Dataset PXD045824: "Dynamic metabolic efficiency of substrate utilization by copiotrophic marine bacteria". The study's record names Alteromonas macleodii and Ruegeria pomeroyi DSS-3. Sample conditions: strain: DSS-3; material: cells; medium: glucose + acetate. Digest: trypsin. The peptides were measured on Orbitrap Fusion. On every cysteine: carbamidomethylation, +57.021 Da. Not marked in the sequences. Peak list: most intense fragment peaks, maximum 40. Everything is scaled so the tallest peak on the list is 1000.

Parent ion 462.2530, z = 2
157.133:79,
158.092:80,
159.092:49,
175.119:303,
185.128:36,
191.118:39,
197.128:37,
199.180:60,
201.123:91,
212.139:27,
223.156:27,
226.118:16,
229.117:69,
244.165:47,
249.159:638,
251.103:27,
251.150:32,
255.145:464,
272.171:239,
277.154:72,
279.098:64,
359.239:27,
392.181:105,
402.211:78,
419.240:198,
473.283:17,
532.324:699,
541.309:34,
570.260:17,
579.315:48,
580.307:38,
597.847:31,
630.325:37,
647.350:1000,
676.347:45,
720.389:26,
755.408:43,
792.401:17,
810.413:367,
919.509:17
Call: LYDLFPR (99%)
Theoretical neutral mass: 922.4913 Da | Backbone bonds with an ion: 6 of 6 | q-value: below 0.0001 | From protein: Branched-chain amino acid ABC transporter, ATP-binding protein (SPO1017, Q5LUN6) | Neutral mass: 922.491 Da | Order not shown by the fragments: none
Peak identities: y1-NH3 = 158.092, y1 = 175.119, int(DL-CO) = 201.123, int(DL) = 229.117, a2 = 249.159, int(YD-CO) = 251.103, y2-NH3 = 255.145, y2 = 272.171, b2 = 277.154, int(YD) = 279.098, b3 = 392.181, y3-NH3 = 402.211, y3 = 419.240, y4 = 532.324, y5-NH3 = 630.325, y5 = 647.350, y6-H2O = 792.401, y6 = 810.413